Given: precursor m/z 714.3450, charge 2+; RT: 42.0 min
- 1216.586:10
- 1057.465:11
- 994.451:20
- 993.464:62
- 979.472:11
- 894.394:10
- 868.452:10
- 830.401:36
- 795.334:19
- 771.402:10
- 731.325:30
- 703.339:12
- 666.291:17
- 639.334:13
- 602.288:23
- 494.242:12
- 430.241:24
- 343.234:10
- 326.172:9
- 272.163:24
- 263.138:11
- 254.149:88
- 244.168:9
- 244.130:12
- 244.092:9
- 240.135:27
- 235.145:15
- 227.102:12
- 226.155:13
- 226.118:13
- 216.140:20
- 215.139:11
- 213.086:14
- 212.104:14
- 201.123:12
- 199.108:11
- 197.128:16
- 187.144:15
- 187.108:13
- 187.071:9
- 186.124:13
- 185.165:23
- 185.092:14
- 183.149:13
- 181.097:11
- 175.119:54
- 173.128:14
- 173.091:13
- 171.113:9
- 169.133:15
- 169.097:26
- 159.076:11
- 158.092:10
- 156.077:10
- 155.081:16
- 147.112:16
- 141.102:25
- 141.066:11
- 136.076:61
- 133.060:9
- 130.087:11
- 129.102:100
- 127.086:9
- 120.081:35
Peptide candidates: {"GTLVYVEGDATM(+15.99)R": "99%"}
Modified residues: oxidation on M12 | Calculated monoisotopic mass: 1426.6762 Da | Share of listed intensity explained: 39% | Cleavages seen: 8 of 12 | Observed mass: 1426.675 Da | Stretches of unproven order: G1-T2, G8-D9, A10-M12
Fragment annotation:
136.076	imm Y
141.066	b2-18
158.092	y1-17
159.076	b2
175.119	y1
244.092	GDA internal
244.168	a3
254.149	b3-18
272.163	b3
430.241	y4-64
494.242	y4
602.288	y6-64
666.291	y6
795.334	y7
830.401	y8-64
894.394	y8
993.464	y9-64
1057.465	y9

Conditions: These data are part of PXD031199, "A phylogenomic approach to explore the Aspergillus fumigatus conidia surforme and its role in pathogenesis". Trypsin shaving of the conidial surface of four Aspergillus species (A. fumigatus, A. fischeri, A. oerlinghausenensis, A. lentulus) in resting and swollen (4 h germinated) conidia. The aim is to find surface proteins unique to A. fumigatus. Three biological replicates per species. The peptides result from digestion with trypsin. Tandem mass spectra were obtained on Q Exactive HF.